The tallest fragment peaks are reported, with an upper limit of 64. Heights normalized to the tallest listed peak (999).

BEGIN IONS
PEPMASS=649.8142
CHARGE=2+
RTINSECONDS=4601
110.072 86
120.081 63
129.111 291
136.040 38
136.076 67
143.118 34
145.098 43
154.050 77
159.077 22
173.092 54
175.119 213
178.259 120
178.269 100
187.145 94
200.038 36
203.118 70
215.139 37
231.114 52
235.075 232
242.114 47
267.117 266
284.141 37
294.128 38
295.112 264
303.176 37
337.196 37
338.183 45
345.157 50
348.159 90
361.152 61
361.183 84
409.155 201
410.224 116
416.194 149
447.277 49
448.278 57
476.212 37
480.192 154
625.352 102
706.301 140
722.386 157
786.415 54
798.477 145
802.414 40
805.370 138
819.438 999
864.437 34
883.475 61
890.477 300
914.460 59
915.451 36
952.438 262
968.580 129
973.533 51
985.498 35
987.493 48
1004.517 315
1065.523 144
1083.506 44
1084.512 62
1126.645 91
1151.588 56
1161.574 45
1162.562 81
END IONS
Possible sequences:
  M(ox)FNAPPSTVYR	99%
Mods: oxidation on M1
Elemental formula: C58H87N15O17S
Theoretical neutral mass: 1297.6125 Da
Mass error: +1.0 ppm
Matched intensity: 50%
Backbone bonds with an ion: 7 of 10
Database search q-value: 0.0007
Neutral mass: 1297.614 Da
Fragment annotation: 120.081 imm(F), 136.076 imm(Y), 175.119 y1+, 231.114 b2-CH4SO+, 267.117 a2+, 295.112 b2+, 338.183 y2+, 345.157 b3-CH4SO+, 409.155 b3+, 410.224 y7++, 416.194 b4-CH4SO+, 480.192 b4+, 722.386 y6+, 802.414 y7-NH3+, 819.438 y7+, 890.477 y8+, 987.493 y9-NH3+, 1004.517 y9+, 1151.588 y10+

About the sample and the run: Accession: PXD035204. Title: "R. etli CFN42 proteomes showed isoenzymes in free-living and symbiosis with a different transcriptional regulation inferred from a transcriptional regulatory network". The sample analysed here came from Rhizobium etli CFN 42. Experimental condition: strain: CFN42; material: free-living cells; setting: free-living culture; time: 6 h growth; medium: minimal medium with ammonium chloride and succinate. The peptides come from proteins digested with trypsin. Instrument: LTQ, HCD.